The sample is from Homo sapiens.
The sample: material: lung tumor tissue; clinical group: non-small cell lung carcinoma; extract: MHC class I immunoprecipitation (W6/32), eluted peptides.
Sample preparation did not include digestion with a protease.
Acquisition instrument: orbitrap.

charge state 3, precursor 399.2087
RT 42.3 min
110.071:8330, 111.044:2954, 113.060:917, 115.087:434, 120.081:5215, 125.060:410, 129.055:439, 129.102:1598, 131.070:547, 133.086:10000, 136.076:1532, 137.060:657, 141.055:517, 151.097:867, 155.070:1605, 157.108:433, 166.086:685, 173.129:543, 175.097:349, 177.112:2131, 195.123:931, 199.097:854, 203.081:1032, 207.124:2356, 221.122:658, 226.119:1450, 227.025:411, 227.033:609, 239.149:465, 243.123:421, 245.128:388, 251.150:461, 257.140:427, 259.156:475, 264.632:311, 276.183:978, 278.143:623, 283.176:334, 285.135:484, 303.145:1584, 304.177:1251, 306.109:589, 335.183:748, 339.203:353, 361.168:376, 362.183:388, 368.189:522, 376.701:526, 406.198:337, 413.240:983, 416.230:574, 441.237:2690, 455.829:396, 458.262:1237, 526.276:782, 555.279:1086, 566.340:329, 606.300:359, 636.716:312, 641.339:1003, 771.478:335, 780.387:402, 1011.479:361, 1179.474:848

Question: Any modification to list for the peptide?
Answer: None to report.

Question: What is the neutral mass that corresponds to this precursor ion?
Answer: Applying (m/z − 1.00728) × 3 yields 1194.604 Da.

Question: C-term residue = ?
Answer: Phenylalanine, i.e. F.

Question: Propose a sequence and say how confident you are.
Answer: RFHNPQIHF
Estimated confidence: 99%
Next best: none

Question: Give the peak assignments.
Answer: 110.071 [Imm-H] | 120.081 [Imm-F] | 441.237 [b3+] | 303.145 [y2+] | 304.177 [b2+] | 555.279 [b4+] | 641.339 [y5+] | 413.240 [a3+] | 276.183 [a2+] | 526.276 [y4-H2O+] | 166.086 [y1+] | 221.122 [b3++] | 278.143 [b4++] | 416.230 [y3+] | 285.135 [y2-H2O+] | 780.387 [b6+] | 339.203 [internal PQI]

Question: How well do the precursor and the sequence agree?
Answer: Theory gives m/z 399.2088; the error is then -0.3 ppm.

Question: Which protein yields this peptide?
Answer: Cadherin-1 (CDH1, P12830), residues 90 to 98.